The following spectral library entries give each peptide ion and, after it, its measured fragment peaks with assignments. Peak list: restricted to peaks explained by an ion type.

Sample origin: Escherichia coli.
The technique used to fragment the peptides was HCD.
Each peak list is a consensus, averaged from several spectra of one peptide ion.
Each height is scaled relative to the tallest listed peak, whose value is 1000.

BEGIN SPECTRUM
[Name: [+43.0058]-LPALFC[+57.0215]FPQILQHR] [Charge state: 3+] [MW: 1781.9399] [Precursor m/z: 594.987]
1. 120.081; 688 [imm. F]
2. 129.102; 312 [a1]
3. 133.043; 96 [imm. C(cam)]
4. 141.102; 275 [int PA-CO]
5. 169.097; 490 [int PA]
6. 175.119; 199 [y1]
7. 226.119; 233 [int PQ]
8. 254.150; 86 [b2]
9. 280.112; 143 [int FC[+57.0215]-CO]
10. 282.181; 299 [int PAL]
11. 308.107; 244 [int FC[+57.0215]]
12. 312.178; 161 [y2]
13. 325.187; 70 [b3]
14. 421.191; 101 [int LFC[+57.0215]]
15. 429.250; 168 [int PALF]
16. 440.237; 272 [y3]
17. 446.264; 398 [y7(2+)]
18. 519.796; 125 [y8(2+)]
19. 553.321; 569 [y4]
20. 589.281; 206 [int PALFC[+57.0215]]
21. 599.812; 96 [y9(2+)]
22. 666.406; 406 [y5]
23. 673.345; 141 [y10(2+)]
24. 729.889; 79 [y11(2+)]
25. 736.349; 220 [int PALFC[+57.0215]F]
26. 777.437; 87 [y6-NH3]
27. 794.466; 198 [y6]
28. 874.488; 97 [y7-NH3]
29. 891.516; 1000 [y7]
30. 1038.588; 222 [y8]
31. 1198.614; 133 [y9]
END SPECTRUM
Match probability: 99%

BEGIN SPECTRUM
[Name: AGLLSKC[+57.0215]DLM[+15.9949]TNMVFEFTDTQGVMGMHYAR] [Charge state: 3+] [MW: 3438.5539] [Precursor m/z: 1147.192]
1. 216.098; 156 [int TN]
2. 246.156; 111 [y2]
3. 249.124; 97 [int FT]
4. 261.125; 118 [int LM[+15.9949]]
5. 276.065; 979 [int C[+57.0215]D]
6. 347.139; 240 [int TNM]
7. 389.149; 1000 [int C[+57.0215]DL]
8. 409.220; 183 [y3]
9. 546.279; 297 [y4]
10. 677.315; 93 [y5]
11. 734.341; 495 [y6]
12. 735.356; 146 [y6+i]
13. 865.380; 573 [y7]
14. 945.415; 168 [y16(2+)]
15. 964.443; 116 [y8]
16. 1021.472; 688 [y9]
17. 1149.535; 282 [y10]
18. 1168.024; 99 [y20(2+)]
19. 1250.578; 362 [y11]
20. 1365.611; 285 [y12]
21. 1466.655; 377 [y13]
22. 1613.724; 285 [y14]
23. 1742.760; 201 [y15]
24. 1889.838; 278 [y16]
END SPECTRUM
Match probability: 85%
Close rivals: AGLLSKC[+57.0215]DLMTNM[+15.9949]VFEFTDTQGVMGMHYAR - 15%

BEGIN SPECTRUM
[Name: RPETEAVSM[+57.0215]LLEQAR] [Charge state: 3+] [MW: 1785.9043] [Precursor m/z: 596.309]
1. 157.110; 174 [y1-H2O]
2. 158.094; 140 [y1-NH3]
3. 175.120; 410 [y1]
4. 254.162; 114 [b2]
5. 374.218; 240 [y3]
6. 503.261; 996 [y4]
7. 613.299; 450 [b5]
8. 616.347; 366 [y5]
9. 656.343; 113 [a6]
10. 684.337; 1000 [b6]
11. 729.432; 156 [y6]
12. 755.409; 224 [a7]
13. 783.405; 483 [b7]
14. 842.442; 77 [a8]
15. 870.440; 294 [b8]
END SPECTRUM
Match probability: 99%

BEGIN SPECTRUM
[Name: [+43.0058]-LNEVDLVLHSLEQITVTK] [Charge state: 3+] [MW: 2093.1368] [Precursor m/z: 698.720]
1. 110.071; 104 [imm. H]
2. 129.102; 1000 [a1]
3. 147.112; 118 [y1]
4. 157.097; 437 [b1]
5. 201.123; 82 [int SL]
6. 226.083; 117 [int NE-H2O]
7. 229.118; 90 [int EV]
8. 244.092; 392 [int NE]
9. 248.160; 328 [y2]
10. 271.141; 226 [b2]
11. 328.187; 107 [int VDL]
12. 347.231; 95 [y3]
13. 400.183; 86 [b3]
14. 448.276; 244 [y4]
15. 578.324; 273 [y10(2+)]
16. 634.864; 72 [y11(2+)]
17. 740.931; 85 [y13(2+)]
18. 798.457; 337 [y14(2+)]
19. 818.459; 93 [y7]
20. 847.983; 119 [y15(2+)]
21. 912.506; 115 [y16(2+)]
22. 961.006; 94 [y17-NH3(2+)]
23. 969.533; 143 [y17(2+)]
24. 1018.575; 146 [y9]
25. 1155.639; 433 [y10]
26. 1268.706; 223 [y11]
END SPECTRUM
Match probability: 99%